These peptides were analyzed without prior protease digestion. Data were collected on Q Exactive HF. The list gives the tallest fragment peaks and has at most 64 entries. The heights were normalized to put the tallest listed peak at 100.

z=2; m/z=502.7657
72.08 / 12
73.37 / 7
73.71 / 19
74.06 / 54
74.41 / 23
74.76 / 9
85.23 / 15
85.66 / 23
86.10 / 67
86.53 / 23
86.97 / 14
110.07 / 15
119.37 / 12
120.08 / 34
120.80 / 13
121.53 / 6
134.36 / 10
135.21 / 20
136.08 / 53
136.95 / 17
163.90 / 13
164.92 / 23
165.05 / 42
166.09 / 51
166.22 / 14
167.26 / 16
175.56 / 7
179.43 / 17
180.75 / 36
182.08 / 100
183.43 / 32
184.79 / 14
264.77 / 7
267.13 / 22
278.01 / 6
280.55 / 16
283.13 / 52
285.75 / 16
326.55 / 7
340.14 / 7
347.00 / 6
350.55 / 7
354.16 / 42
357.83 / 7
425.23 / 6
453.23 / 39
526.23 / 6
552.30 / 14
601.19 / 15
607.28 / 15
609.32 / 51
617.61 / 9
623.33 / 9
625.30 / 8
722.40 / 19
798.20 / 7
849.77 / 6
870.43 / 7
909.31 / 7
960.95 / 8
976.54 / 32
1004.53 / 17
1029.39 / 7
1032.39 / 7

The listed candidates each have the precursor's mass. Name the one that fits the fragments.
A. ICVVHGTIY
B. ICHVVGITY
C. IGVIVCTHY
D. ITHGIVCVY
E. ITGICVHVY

B - ICHVVGITY. Compare the matched b and y ions: 4 for A, 7 for B, 1 for C, 1 for D and 1 for E.

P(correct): 0.99
Assignments:
ion	m/z
imm V	72.08
imm T	74.06
imm L/I	86.10
imm H	110.07
imm Y	136.08
y1	182.08
y2	283.13
int CHV	340.14
b3	354.16
a4	425.23
b4	453.23
b5	552.30
b6	609.32
b7	722.40
prec	1004.53